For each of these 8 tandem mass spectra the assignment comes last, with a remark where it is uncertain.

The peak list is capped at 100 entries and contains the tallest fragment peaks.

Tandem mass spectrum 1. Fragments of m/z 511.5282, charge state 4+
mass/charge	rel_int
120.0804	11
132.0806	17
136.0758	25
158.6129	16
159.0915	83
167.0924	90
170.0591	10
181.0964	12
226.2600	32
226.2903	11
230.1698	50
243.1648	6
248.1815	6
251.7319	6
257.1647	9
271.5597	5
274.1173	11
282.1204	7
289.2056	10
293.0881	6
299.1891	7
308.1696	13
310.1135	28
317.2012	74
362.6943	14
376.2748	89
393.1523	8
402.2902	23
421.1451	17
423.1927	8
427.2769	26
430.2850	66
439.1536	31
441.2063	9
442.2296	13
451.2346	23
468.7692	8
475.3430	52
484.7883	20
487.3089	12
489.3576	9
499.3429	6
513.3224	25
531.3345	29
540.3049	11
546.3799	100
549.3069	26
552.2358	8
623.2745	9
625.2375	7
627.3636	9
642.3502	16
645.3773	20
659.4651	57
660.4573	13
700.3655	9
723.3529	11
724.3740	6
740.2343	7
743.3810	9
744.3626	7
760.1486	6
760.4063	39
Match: (tmt)-SLTNDWEDH(cam)LAVK(tmt) [75%]; another sequence or form [25%]
Labelled peaks: {"376.2748": "y1", "475.3430": "y2", "546.3799": "y3", "659.4651": "y4", "427.2769": "y5++", "484.7883": "y6++", "549.3069": "y7++", "642.3502": "y8++", "317.2012": "b1", "430.2850": "b2", "531.3345": "b3", "645.3773": "b4", "760.4063": "b5", "540.3049": "y7-H2O++", "513.3224": "b3-H2O", "627.3636": "b4-H2O", "743.3810": "b5-NH3", "289.2056": "a1", "402.2902": "a2", "282.1204": "int DH(cam)-CO", "308.1696": "int H(cam)L", "310.1135": "int DH(cam)", "421.1451": "int EDH(cam)-H2O", "439.1536": "int EDH(cam)", "552.2358": "int EDH(cam)L", "625.2375": "int WEDH(cam)", "159.0915": "W immonium", "230.1698": "intact tag"}

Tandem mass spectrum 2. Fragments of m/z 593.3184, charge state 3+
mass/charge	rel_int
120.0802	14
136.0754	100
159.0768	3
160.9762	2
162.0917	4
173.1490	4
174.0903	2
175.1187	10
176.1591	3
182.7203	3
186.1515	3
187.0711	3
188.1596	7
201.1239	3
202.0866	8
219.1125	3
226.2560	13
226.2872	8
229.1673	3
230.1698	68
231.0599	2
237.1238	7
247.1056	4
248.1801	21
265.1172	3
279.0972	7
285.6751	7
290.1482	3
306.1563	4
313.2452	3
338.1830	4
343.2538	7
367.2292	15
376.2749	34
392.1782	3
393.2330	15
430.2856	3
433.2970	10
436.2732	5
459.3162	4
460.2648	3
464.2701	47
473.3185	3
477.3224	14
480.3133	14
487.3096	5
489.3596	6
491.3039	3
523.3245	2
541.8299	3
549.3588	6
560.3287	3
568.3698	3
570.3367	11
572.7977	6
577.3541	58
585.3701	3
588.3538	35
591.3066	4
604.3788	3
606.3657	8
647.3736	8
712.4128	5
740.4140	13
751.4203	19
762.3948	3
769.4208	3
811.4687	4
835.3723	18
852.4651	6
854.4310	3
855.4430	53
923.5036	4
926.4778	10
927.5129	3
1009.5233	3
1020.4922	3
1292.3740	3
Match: (tmt)-YALYDATYE(-h2o)TK(tmt) [45%]; (tmt)-YALYDAT(-h2o)YETK(tmt) [35%]; another sequence or form [20%]
Labelled peaks (first sequence): {"376.2749": "y1", "477.3224": "y2", "588.3538": "y3", "751.4203": "y4", "852.4651": "y5", "923.5036": "y6", "393.2330": "b1", "464.2701": "b2", "577.3541": "b3", "740.4140": "b4", "855.4430": "b5", "926.4778": "b6", "459.3162": "y2-H2O", "285.6751": "y3-H2O++", "1009.5233": "b7-H2O", "436.2732": "a2", "549.3588": "a3", "159.0768": "int DA-CO", "187.0711": "int DA", "237.1238": "int TY-CO", "247.1056": "int TY-H2O", "265.1172": "int TY", "279.0972": "int YD", "392.1782": "int LYD", "136.0754": "Y immonium", "230.1698": "intact tag"}

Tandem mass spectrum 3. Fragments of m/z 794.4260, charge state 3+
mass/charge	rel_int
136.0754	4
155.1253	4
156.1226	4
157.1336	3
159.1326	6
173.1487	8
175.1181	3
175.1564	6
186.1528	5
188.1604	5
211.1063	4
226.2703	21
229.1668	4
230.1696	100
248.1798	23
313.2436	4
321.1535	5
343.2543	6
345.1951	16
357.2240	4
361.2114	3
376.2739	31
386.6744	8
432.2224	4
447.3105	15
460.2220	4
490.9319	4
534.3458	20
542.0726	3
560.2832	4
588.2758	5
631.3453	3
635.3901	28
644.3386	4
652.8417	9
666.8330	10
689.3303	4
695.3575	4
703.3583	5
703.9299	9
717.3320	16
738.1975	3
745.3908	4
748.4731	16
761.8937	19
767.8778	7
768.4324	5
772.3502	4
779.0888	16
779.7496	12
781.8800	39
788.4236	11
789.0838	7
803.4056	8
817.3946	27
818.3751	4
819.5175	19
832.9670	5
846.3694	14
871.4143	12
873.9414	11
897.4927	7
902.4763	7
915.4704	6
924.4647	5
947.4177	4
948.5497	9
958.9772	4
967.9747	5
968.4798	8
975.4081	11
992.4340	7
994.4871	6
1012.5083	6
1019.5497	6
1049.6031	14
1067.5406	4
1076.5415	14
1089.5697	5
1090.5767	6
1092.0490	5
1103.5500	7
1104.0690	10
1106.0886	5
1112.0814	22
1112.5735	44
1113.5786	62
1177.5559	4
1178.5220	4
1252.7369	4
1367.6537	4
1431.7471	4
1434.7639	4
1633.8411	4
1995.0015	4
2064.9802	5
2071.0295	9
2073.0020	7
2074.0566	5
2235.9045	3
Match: (tmt)-DS(fo)QEEEK(tmt)TEALTSAK(tmt) [90%]
Modified residues: a TMT 6/10/11-plex tag on the N-terminus, formylation on S2, a TMT 6/10/11-plex tag on K7 and a TMT 6/10/11-plex tag on K15
Mass error: -0.7 ppm
Explained intensity: 48%
Labelled peaks: {"376.2739": "y1", "447.3105": "y2", "534.3458": "y3", "635.3901": "y4", "748.4731": "y5", "819.5175": "y6", "948.5497": "y7", "1049.6031": "y8", "703.9299": "y9++", "832.9670": "y11++", "897.4927": "y12++", "345.1951": "b1", "460.2220": "b2", "588.2758": "b3", "717.3320": "b4", "846.3694": "b5", "975.4081": "b6", "666.8330": "b7++", "781.8800": "b9++", "817.3946": "b10++", "873.9414": "b11++", "924.4647": "b12++", "967.9747": "b13++", "915.4704": "b12-H2O++", "958.9772": "b13-H2O++", "994.4871": "b14-H2O++", "432.2224": "a2", "560.2832": "a3", "689.3303": "a4", "947.4177": "a6", "788.4236": "precursor-H2O+++", "745.3908": "int EEEK(tmt)", "230.1696": "intact tag", "968.4798": "b13++ isotope"}

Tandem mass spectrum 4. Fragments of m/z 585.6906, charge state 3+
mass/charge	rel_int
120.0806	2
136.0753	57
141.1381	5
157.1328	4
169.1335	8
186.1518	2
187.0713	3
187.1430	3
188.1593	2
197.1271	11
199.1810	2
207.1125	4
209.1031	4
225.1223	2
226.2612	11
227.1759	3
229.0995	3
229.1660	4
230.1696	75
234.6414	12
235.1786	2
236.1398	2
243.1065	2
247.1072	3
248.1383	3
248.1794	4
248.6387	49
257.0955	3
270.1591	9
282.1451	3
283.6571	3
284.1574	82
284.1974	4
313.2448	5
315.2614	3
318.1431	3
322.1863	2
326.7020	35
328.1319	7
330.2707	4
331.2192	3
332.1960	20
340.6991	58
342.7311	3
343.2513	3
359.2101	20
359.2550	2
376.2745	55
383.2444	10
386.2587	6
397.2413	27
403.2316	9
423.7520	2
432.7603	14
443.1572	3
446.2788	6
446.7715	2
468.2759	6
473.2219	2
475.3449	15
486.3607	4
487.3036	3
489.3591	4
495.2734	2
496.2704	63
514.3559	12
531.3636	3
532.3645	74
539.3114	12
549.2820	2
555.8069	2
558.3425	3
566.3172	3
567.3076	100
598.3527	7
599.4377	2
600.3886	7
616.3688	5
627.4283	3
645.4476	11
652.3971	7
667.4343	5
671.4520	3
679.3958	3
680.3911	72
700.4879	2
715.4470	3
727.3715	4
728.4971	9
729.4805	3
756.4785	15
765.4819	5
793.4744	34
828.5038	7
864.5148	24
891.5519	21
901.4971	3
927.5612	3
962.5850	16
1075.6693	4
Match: (tmt)-EHALLAYT(-h2o)LGVK(tmt) [90%]
Modified residues: a TMT 6/10/11-plex tag on the N-terminus, dehydration on T8 and a TMT 6/10/11-plex tag on K12
Mass error: +0.2 ppm
Explained intensity: 75%
Labelled peaks: {"376.2745": "y1", "475.3449": "y2", "532.3645": "y3", "645.4476": "y4", "891.5519": "y6", "446.2788": "y6++", "962.5850": "y7", "1075.6693": "y8", "359.2101": "b1", "496.2704": "b2", "248.6387": "b2++", "567.3076": "b3", "284.1574": "b3++", "680.3911": "b4", "340.6991": "b4++", "793.4744": "b5", "397.2413": "b5++", "864.5148": "b6", "432.7603": "b6++", "555.8069": "b8++", "514.3559": "y3-H2O", "423.7520": "b6-H2O++", "331.2192": "a1", "468.2759": "a2", "539.3114": "a3", "652.3971": "a4", "765.4819": "a5", "169.1335": "int T(-h2o)L-CO", "197.1271": "int T(-h2o)L", "199.1810": "int LL-CO", "209.1031": "int HA", "227.1759": "int LL", "247.1072": "int YT(-h2o)", "318.1431": "int AYT(-h2o)", "322.1863": "int HAL", "136.0753": "Y immonium", "230.1696": "intact tag"}

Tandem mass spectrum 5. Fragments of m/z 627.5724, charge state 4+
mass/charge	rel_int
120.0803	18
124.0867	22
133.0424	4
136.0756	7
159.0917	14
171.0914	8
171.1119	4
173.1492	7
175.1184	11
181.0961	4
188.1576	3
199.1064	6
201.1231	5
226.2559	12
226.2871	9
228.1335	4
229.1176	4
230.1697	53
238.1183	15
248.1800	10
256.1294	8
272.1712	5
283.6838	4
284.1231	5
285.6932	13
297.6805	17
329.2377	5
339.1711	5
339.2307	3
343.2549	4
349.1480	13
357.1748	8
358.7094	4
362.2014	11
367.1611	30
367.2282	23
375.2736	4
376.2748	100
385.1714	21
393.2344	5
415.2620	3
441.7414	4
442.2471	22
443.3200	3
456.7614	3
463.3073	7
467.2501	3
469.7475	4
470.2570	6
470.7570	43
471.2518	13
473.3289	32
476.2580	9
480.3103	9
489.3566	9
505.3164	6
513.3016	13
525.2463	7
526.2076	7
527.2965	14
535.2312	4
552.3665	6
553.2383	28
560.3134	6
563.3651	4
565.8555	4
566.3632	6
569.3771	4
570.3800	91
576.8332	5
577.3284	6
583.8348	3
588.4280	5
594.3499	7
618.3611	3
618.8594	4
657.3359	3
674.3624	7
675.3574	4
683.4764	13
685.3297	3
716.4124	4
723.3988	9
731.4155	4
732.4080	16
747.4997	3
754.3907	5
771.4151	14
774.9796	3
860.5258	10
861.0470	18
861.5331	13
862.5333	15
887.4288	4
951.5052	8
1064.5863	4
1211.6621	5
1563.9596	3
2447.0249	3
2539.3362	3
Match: (tmt)-HLNEIDLFHC(cam)IDPND(-h2o)SK(tmt) [85%]; another sequence or form [15%]
Modified residues: a TMT 6/10/11-plex tag on the N-terminus, carbamidomethylation on C10, dehydration on D15 and a TMT 6/10/11-plex tag on K17
Mass error: -3.0 ppm
Explained intensity: 33%
From protein: Prostaglandin E synthase 3 (PTGES3, Q15185)
Protein positions: 49-65
Labelled peaks: {"376.2748": "y1", "463.3073": "y2", "560.3134": "y3", "674.3624": "y4", "771.4151": "y5", "367.2282": "b1", "480.3103": "b2", "594.3499": "b3", "297.6805": "b3++", "723.3988": "b4", "362.2014": "b4++", "951.5052": "b6", "476.2580": "b6++", "1064.5863": "b7", "1211.6621": "b8", "657.3359": "y4-NH3", "754.3907": "y5-NH3", "577.3284": "b3-NH3", "467.2501": "b6-H2O++", "339.2307": "a1", "566.3632": "a3", "357.1748": "int LNE", "470.2570": "int LNEI", "526.2076": "int HC(cam)ID", "120.0803": "F immonium", "133.0424": "C(cam) immonium", "230.1697": "intact tag"}

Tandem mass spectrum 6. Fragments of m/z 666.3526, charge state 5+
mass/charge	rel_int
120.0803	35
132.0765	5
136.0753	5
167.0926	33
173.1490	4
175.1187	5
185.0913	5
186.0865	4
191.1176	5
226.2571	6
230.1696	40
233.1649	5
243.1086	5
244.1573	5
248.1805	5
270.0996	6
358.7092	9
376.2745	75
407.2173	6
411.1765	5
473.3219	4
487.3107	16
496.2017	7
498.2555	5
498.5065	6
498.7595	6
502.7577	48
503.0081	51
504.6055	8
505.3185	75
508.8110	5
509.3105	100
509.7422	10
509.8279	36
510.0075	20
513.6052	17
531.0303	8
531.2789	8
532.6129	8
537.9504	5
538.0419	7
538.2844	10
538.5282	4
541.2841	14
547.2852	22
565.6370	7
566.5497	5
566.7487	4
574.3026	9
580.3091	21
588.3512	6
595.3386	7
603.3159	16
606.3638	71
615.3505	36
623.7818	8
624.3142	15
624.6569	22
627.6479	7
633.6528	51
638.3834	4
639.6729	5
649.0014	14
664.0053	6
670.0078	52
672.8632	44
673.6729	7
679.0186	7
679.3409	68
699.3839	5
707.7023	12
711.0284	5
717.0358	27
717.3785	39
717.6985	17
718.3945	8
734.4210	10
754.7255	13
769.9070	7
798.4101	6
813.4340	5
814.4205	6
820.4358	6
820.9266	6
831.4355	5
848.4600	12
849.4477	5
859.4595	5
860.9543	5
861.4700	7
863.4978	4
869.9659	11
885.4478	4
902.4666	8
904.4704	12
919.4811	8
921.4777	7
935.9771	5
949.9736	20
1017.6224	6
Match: (tmt)-AIMK(tmt)DPDDH(cam)TVC(cam)HLLFANQTEK(tmt) [75%]; another sequence or form [25%]
Labelled peaks: {"376.2745": "y1", "505.3185": "y2", "606.3638": "y3", "734.4210": "y4", "848.4600": "y5", "1017.6224": "b5", "509.3105": "b5++", "615.3505": "b7++", "672.8632": "b8++", "769.9070": "b9++", "513.6052": "b9+++", "820.4358": "b10++", "547.2852": "b10+++", "869.9659": "b11++", "580.3091": "b11+++", "949.9736": "b12++", "633.6528": "b12+++", "679.3409": "b13+++", "717.0358": "b14+++", "754.7255": "b15+++", "487.3107": "y2-H2O", "244.1573": "y2-H2O++", "588.3512": "y3-H2O", "358.7092": "y4-H2O++", "831.4355": "y5-NH3", "902.4666": "y6-NH3", "860.9543": "b11-H2O++", "186.0865": "int AN", "243.1086": "int NQ", "411.1765": "int C(cam)HL", "120.0803": "F immonium", "230.1696": "intact tag"}

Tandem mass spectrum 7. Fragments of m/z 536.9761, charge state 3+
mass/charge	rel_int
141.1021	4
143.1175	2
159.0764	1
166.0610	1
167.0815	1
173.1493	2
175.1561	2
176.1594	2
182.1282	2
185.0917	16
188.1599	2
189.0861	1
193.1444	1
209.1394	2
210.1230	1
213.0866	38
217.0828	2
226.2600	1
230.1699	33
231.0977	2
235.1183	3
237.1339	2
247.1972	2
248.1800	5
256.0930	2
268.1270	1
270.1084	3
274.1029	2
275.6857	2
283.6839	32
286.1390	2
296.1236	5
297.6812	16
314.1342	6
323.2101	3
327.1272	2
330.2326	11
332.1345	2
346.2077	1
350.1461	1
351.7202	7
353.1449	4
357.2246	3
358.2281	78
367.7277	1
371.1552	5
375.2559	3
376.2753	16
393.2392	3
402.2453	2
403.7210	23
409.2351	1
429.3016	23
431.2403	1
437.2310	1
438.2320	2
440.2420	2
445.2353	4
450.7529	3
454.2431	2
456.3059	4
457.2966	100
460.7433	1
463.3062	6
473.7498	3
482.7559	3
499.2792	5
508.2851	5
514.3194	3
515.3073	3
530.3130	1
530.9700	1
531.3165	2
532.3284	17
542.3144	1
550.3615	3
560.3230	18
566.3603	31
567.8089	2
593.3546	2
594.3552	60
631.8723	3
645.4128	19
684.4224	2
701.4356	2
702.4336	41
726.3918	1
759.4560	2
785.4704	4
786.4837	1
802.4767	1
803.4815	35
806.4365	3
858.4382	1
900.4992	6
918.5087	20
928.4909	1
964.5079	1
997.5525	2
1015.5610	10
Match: (tmt)-QVHPDTGIS(-h2o)SK(tmt) [90%]
Modified residues: a TMT 6/10/11-plex tag on the N-terminus, dehydration on S9 and a TMT 6/10/11-plex tag on K11
Mass error: +1.7 ppm
Explained intensity: 83%
Labelled peaks: {"376.2753": "y1", "463.3062": "y2", "532.3284": "y3", "645.4128": "y4", "323.2101": "y4++", "702.4336": "y5", "351.7202": "y5++", "803.4815": "y6", "402.2453": "y6++", "918.5087": "y7", "1015.5610": "y8", "508.2851": "y8++", "358.2281": "b1", "457.2966": "b2", "594.3552": "b3", "297.6812": "b3++", "346.2077": "b4++", "806.4365": "b5", "403.7210": "b5++", "454.2431": "b6++", "964.5079": "b7", "482.7559": "b7++", "514.3194": "y3-H2O", "515.3073": "y3-NH3", "684.4224": "y5-H2O", "785.4704": "y6-H2O", "393.2392": "y6-H2O++", "900.4992": "y7-H2O", "450.7529": "y7-H2O++", "997.5525": "y8-H2O", "499.2792": "y8-H2O++", "567.8089": "y9-H2O++", "445.2353": "b6-H2O++", "473.7498": "b7-H2O++", "330.2326": "a1", "429.3016": "a2", "566.3603": "a3", "530.9700": "precursor-H2O+++", "159.0764": "int TG", "185.0917": "int PD-CO", "189.0861": "int DT-CO", "209.1394": "int VH-CO", "213.0866": "int PD", "217.0828": "int DT", "235.1183": "int HP", "237.1339": "int VH", "256.0930": "int DTG-H2O", "274.1029": "int DTG", "296.1236": "int PDT-H2O", "314.1342": "int PDT", "350.1461": "int HPD", "371.1552": "int PDTG", "230.1699": "intact tag"}

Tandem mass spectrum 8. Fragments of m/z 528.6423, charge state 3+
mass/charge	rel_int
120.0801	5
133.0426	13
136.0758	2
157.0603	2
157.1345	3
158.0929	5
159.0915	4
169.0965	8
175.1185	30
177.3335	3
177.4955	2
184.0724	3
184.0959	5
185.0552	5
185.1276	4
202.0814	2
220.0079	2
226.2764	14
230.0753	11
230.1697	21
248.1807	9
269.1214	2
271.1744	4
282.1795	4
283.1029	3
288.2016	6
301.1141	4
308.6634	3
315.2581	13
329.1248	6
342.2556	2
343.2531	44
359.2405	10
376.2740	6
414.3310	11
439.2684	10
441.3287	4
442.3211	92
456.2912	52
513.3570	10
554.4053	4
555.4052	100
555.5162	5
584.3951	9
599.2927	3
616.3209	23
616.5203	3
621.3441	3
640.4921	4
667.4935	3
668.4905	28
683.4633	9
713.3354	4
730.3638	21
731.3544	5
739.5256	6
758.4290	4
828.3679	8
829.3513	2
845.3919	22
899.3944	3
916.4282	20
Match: (tmt)-LVILAN(deam)NC(cam)PALR [75%]; (tmt)-LVILANN(deam)C(cam)PALR [25%]
From protein: Large ribosomal subunit protein eL30 (RPL30, P62888)
Protein positions: 45-56
Labelled peaks (first sequence): {"175.1185": "y1", "288.2016": "y2", "359.2405": "y3", "456.2912": "y4", "616.3209": "y5", "308.6634": "y5++", "730.3638": "y6", "845.3919": "y7", "916.4282": "y8", "343.2531": "b1", "442.3211": "b2", "555.4052": "b3", "668.4905": "b4", "739.5256": "b5", "158.0929": "y1-NH3", "271.1744": "y2-NH3", "439.2684": "y4-NH3", "599.2927": "y5-NH3", "713.3354": "y6-NH3", "828.3679": "y7-NH3", "899.3944": "y8-NH3", "315.2581": "a1", "414.3310": "a2", "640.4921": "a4", "157.1345": "int LA-CO", "169.0965": "int PA", "185.1276": "int LA", "202.0814": "int N(deam)N-CO", "230.0753": "int N(deam)N", "282.1795": "int PAL", "301.1141": "int AN(deam)N", "329.1248": "int C(cam)PA", "133.0426": "C(cam) immonium", "230.1697": "intact tag"}

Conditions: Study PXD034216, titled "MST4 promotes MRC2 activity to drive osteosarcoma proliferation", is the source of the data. The specimen is from Homo sapiens. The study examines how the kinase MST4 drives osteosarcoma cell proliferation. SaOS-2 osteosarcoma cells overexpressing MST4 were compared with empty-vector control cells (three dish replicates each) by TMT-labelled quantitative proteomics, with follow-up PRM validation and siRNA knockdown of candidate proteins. Enzyme: trypsin. Acquired on Orbitrap Fusion with HCD.